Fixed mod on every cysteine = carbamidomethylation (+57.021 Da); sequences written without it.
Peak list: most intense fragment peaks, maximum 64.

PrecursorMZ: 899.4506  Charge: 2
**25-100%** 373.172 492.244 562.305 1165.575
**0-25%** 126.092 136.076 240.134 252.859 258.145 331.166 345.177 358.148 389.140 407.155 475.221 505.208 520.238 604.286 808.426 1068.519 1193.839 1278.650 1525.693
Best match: FDSGIIPMEFVNK(ac)MK
Estimated probability: 0.85
Calculated monoisotopic mass: 1796.8841 Da
Precursor error: +1.4 ppm
Intensity explained: 76%
Cleavages seen: 6 of 14
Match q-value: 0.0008
Source protein: ATP-citrate synthase (ACLY, P53396)
Residues: 950-964
Taxon: Homo sapiens
Precursor neutral mass: 1796.887 Da
Peptide ends: one end was not made by the enzyme
Fragment assignments:
- 126.092: immonium K(ac)-NH3
- 240.134: internal SGI-H2O
- 258.145: internal SGI
- 373.172: internal DSGI
- 389.140: b_4-H2O
- 407.155: b_4
- 492.244: a_5
- 505.208: internal PMEF
- 520.238: b_5
- 562.305: y_4
- 808.426: y_6
- 1068.519: y_8
- 1165.575: y_9
- 1278.650: y_10

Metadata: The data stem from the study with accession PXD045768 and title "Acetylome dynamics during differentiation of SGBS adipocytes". The sample comes from Homo sapiens. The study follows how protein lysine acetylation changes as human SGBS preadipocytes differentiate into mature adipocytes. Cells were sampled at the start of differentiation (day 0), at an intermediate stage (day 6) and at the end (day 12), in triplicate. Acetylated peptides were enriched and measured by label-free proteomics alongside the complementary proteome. Recorded for this sample: strain: SGBS; material: differentiating adipocytes (cells); treatment: adipogenic differentiation; extract: acetyl-lysine immunoaffinity enriched peptides. The proteins were cleaved with trypsin. Measurements were performed with Q Exactive HF as the instrument.